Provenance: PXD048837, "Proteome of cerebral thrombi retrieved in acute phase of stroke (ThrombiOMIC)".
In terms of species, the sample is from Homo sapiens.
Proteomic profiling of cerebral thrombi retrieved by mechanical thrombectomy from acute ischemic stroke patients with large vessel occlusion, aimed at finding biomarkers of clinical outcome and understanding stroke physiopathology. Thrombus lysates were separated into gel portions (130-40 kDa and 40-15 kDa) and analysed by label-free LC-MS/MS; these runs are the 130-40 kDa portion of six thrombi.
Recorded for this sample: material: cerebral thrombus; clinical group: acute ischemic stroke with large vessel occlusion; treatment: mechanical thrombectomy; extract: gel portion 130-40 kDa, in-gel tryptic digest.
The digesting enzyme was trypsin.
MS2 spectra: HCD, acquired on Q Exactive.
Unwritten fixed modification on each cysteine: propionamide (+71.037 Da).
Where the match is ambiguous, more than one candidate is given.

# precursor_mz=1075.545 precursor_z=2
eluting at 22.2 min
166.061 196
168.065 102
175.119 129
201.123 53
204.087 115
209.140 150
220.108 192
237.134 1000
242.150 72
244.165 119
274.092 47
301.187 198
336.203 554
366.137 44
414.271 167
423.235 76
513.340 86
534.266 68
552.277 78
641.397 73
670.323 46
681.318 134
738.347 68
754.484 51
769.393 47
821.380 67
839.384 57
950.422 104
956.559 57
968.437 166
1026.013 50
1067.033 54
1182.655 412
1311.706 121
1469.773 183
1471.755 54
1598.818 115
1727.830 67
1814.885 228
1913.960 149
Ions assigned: 237.13: b2, 336.20: b3, 1182.66: y11, 1814.89: y17, 301.19: y3, 1469.77: y14, 414.27: y4, 968.44: b9, 209.14: a2, 1913.96: y18, 681.32: b6, 1311.71: y12, 244.17: y2, 1598.82: y15, 950.42: b9-H2O, 513.34: y5, 552.28: b5, 423.24: b4, 641.40: y6, 242.15: int. LQ, 534.27: b5-H2O, 738.35: b7, 821.38: b8-H2O, 956.56: y9, 839.38: b8, 1067.03: precursor-NH3²⁺, 754.48: y7, 1026.01: y19²⁺, 670.32: int. PEAMLQ
Proposed peptides: {"VHVSEEGTEPEAMLQVLGPK": 0.99}
PTMs: none; Elemental formula: C93H152N24O32S; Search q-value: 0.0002; Protein: Gelsolin (GSN, P06396); Order not shown by the fragments: P10-E11, A12-M13, P19-K20